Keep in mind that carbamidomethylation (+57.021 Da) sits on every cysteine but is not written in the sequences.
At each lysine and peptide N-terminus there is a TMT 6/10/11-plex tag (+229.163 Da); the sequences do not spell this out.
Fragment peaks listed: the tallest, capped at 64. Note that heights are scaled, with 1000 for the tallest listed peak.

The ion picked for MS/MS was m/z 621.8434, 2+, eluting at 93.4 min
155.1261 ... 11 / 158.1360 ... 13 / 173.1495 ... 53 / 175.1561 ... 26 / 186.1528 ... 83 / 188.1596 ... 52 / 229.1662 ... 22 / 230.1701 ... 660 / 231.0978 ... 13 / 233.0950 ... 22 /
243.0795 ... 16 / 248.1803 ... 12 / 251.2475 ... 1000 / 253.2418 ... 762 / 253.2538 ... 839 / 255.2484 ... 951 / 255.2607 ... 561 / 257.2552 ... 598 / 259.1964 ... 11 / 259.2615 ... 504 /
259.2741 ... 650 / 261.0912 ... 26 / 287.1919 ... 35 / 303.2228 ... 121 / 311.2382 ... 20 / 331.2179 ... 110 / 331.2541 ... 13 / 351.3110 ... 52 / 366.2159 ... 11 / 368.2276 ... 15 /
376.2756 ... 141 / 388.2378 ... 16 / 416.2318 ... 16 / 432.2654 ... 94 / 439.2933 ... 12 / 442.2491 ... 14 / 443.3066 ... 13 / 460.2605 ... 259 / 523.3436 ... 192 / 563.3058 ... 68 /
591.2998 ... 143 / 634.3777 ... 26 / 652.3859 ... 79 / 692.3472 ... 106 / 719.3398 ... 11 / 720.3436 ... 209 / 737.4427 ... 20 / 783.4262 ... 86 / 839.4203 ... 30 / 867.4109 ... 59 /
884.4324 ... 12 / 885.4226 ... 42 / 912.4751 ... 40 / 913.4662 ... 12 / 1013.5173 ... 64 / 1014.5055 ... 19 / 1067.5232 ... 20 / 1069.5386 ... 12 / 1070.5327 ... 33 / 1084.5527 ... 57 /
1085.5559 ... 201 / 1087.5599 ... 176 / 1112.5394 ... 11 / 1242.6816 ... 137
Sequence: no confident match
Precursor neutral mass: 1241.672 Da

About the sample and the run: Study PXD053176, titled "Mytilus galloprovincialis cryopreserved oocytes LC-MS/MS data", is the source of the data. The sample originates from Mytilus galloprovincialis. Experimental condition: material: oocytes; multiplexed conditions: seawater control, DMSO 1.5 M, ethylene glycol 1.5 M, each cryoprotectant with flash freezing or monitored slow freezing; fraction: 3. Protease for the digest: trypsin. The spectra were recorded on LTQ Orbitrap Elite.